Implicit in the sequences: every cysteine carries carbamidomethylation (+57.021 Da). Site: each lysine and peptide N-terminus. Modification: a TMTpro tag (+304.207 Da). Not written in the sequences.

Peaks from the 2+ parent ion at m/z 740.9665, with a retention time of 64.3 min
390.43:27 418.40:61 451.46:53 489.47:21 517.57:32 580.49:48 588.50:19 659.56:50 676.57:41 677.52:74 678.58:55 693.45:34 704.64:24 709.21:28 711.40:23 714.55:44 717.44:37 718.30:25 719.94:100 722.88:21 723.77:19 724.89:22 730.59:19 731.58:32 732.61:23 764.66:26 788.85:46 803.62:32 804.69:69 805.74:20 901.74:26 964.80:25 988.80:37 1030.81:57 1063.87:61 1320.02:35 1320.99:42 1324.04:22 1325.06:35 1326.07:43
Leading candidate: IVAEAIEK (very high, 99%)
Molecular formula: C55[13C]14H119N11[15N]4O19 | Calculated monoisotopic mass: 1479.9158 Da | Matched intensity: 35% | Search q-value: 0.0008 | Source protein: A-kinase anchor protein 11 (AKAP11, Q9UKA4) | Location: 1654-1661
Explained peaks: a1 (390.43); b1 (418.40); y1 (451.46); a2 (489.47); b2 (517.57); y2 (580.49); b3 (588.50); y3 (693.45); b4 (717.44); y4 (764.66); b6 (901.74); y6 (964.80); b7 (1030.81); y7 (1063.87)

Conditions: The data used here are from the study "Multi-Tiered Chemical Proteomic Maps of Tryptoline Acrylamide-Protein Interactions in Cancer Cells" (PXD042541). organism=Homo sapiens. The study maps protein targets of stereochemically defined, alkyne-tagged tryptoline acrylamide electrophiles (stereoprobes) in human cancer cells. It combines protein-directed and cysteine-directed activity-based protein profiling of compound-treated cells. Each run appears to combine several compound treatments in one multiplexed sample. Sample conditions: strain: Ramos; material: cells. Proteins were digested with trypsin. Precursors were fragmented using CID. The fragment scans are low resolution (about ±0.5 m/z).